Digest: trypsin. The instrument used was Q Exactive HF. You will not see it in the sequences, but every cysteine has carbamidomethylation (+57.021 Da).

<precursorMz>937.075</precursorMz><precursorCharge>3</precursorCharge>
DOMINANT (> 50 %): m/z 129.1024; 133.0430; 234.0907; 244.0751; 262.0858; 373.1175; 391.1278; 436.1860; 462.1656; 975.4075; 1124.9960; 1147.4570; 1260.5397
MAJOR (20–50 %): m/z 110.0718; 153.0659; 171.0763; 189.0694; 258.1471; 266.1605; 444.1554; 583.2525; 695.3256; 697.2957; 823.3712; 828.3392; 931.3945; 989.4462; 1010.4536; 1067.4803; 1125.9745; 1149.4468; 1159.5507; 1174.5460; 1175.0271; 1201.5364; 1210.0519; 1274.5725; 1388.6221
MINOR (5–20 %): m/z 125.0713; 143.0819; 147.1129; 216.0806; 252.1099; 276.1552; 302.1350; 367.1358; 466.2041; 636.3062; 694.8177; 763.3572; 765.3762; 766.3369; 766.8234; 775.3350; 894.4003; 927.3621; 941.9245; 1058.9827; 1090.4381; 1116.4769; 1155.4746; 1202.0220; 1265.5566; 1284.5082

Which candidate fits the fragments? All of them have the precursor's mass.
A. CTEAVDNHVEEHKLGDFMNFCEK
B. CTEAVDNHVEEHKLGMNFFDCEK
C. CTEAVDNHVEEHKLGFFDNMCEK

CTEAVDNHVEEHKLGDFMNFCEK, option A. The b and y ions that match come to 27 for A, 23 for B and 23 for C.

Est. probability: 0.99
Annotation:
mz,ion
147.1129,y1
276.1552,y2
436.1860,y3
583.2525,y4
697.2957,y5
828.3392,y6
975.4075,y7
1090.4381,y8
1147.4570,y9
1260.5397,y10
1388.6221,y11
694.8177,y11^2+
763.3572,y12^2+
941.9245,y15^2+
1010.4536,y16^2+
1067.4803,y17^2+
1124.9960,y18^2+
1174.5460,y19^2+
1210.0519,y20^2+
1274.5725,y21^2+
262.0858,b2
391.1278,b3
462.1656,b4
927.3621,b8
1155.4746,b10
1284.5082,b11
775.3350,b13^2+
129.1024,y1-18
258.1471,y2-18
1058.9827,y17-17^2+
1116.4769,y18-17^2+
1201.5364,y20-17^2+
1265.5566,y21-18^2+
244.0751,b2-18
373.1175,b3-18
444.1554,b4-18
766.3369,b13-18^2+
766.8234,b13-17^2+
823.3712,b14-17^2+
133.0430,a1
234.0907,a2
931.3945,precursor-17^3+
252.1099,internal NH
266.1605,internal HK
302.1350,internal TEA
367.1358,internal DNH
466.2041,internal VDNH
110.0718,H immonium
695.3256,y11^2+ iso1